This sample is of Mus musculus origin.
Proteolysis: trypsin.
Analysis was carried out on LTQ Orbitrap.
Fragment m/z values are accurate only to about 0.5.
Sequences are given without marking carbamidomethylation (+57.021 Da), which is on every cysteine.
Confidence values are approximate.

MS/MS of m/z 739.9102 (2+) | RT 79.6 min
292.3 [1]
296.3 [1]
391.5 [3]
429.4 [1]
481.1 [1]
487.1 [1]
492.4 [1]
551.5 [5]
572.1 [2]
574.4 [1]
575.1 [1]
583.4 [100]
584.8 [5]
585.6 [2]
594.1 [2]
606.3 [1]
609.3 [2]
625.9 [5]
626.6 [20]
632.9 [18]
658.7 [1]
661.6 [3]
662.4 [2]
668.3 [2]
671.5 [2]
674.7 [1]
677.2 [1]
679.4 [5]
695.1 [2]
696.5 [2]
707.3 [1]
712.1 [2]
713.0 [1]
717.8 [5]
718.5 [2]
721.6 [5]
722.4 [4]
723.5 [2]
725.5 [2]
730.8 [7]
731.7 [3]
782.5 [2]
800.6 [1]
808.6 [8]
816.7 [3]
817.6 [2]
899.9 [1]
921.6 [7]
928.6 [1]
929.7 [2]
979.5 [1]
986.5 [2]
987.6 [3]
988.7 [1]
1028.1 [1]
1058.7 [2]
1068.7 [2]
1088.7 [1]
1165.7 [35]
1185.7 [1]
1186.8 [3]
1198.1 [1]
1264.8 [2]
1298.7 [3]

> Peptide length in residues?
Residue count: 12.

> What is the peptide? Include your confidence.
- ITVPFLEQCPIR[+6.0201] (99%)

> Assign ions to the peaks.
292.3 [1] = ?
296.3 [1] = ?
391.5 [3] = y3
429.4 [1] = ?
481.1 [1] = ?
487.1 [1] = ?
492.4 [1] = ?
551.5 [5] = y4
572.1 [2] = ?
574.4 [1] = ?
575.1 [1] = ?
583.4 [100] = y9(2+)
584.8 [5] = ?
585.6 [2] = ?
594.1 [2] = ?
606.3 [1] = ?
609.3 [2] = ?
625.9 [5] = ?
626.6 [20] = ?
632.9 [18] = y10(2+)
658.7 [1] = ?
661.6 [3] = y5-H2O
662.4 [2] = ?
668.3 [2] = ?
671.5 [2] = ?
674.7 [1] = ?
677.2 [1] = ?
679.4 [5] = y5
695.1 [2] = ?
696.5 [2] = ?
707.3 [1] = ?
712.1 [2] = ?
713.0 [1] = ?
717.8 [5] = ?
718.5 [2] = ?
721.6 [5] = ?
722.4 [4] = ?
723.5 [2] = ?
725.5 [2] = ?
730.8 [7] = ?
731.7 [3] = ?
782.5 [2] = ?
800.6 [1] = ?
808.6 [8] = y6
816.7 [3] = ?
817.6 [2] = ?
899.9 [1] = ?
921.6 [7] = y7
928.6 [1] = ?
929.7 [2] = ?
979.5 [1] = ?
986.5 [2] = ?
987.6 [3] = ?
988.7 [1] = ?
1028.1 [1] = ?
1058.7 [2] = ?
1068.7 [2] = ?
1088.7 [1] = ?
1165.7 [35] = y9
1185.7 [1] = ?
1186.8 [3] = ?
1198.1 [1] = ?
1264.8 [2] = y10
1298.7 [3] = b11

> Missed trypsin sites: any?
No site was missed.

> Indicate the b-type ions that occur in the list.
b11.